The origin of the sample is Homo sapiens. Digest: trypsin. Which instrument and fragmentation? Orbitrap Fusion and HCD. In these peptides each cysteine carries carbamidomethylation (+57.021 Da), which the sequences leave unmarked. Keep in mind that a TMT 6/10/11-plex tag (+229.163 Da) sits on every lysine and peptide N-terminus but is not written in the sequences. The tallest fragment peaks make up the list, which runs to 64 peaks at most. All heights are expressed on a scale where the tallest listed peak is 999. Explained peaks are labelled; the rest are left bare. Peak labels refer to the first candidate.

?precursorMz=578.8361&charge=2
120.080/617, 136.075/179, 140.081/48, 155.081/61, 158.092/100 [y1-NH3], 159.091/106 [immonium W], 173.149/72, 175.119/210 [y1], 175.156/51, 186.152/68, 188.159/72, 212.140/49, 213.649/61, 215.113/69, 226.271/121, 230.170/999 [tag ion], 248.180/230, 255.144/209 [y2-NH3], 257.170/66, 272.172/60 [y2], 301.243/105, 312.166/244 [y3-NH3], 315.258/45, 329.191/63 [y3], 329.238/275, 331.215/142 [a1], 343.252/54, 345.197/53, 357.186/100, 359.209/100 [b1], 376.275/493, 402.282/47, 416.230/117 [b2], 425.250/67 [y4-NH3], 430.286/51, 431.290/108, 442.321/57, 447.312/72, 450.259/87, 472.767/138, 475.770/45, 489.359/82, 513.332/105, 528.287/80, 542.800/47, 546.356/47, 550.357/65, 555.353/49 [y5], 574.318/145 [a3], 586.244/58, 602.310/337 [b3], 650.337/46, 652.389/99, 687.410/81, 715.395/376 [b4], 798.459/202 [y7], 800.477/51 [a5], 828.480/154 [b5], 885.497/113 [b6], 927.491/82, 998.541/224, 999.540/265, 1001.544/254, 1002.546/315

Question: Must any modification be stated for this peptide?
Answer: None.

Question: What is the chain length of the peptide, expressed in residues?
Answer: Residues: 8.

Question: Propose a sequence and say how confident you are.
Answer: EGWLLGPR, probability 99%

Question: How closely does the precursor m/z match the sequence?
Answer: m/z calculated: 578.8374. Resulting error: -2.3 ppm.

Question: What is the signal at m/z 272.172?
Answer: Ion: y2. m/z: 272.172. Corresponds to the last 2 residues (PR), charge 1+.

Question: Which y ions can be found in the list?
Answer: y1, y2, y3, y5 and y7.

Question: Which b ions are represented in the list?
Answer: b1, b2, b3, b4, b5 and b6.